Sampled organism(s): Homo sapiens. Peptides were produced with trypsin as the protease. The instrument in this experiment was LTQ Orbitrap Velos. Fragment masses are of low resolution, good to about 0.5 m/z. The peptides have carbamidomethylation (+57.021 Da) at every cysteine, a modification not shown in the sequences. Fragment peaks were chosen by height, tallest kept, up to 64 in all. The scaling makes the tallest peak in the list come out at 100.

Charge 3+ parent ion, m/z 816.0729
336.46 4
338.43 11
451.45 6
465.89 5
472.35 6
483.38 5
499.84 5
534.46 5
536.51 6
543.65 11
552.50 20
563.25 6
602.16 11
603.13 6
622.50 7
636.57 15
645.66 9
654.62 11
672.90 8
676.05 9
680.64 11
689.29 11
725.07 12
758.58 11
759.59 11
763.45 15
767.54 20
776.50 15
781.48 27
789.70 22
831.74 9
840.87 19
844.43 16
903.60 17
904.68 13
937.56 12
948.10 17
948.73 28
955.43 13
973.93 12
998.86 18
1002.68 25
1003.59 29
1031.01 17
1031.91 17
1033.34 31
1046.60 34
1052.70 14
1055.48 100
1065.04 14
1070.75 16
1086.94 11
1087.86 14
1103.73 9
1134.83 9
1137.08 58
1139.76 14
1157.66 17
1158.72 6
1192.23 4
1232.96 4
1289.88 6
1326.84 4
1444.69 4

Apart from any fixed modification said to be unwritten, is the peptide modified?
No reportable modification.

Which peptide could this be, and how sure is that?
- HYVYIINVTWSDSTSQTIYR [99%]

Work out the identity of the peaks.
- b(18)++, 1055.48
- b(8), 1002.68
- y(6), 767.54
- y(4) or b(9)++, 552.50
- b(14)++, 840.87
- b(17)++, 998.86
- b(7), 903.60
- b(16)++, 948.10
- y(10), 1157.66
- y(9), 1070.75
- y(13)-H2O++, 763.45
- b(10)-H2O++, 636.57
- y(9)-H2O, 1052.70
- b(7) iso1, 904.68
- y(8)-H2O, 937.56
- b(11)++, 689.29
- y(5) or b(11)-NH3++, 680.64
- y(2), 338.43
- b(9), 1103.73
- b(10)++, 645.66
- b(14)-H2O++, 831.74
- b(4), 563.25
- y(3), 451.45
- y(10) iso1, 1158.72
- b(10), 1289.88
- y(4)-H2O, 534.46
- y(12), 1444.69

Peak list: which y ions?
y2, y3, y6, y9, y10 and y12.

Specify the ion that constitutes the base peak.
The signal at m/z 1055.48 is annotated b(18)++: the first 18 residues (HYVYIINVTWSDSTSQTI), charge 2+.

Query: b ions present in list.
b4, b7, b8, b9, b10, b11, b14, b16, b17 and b18.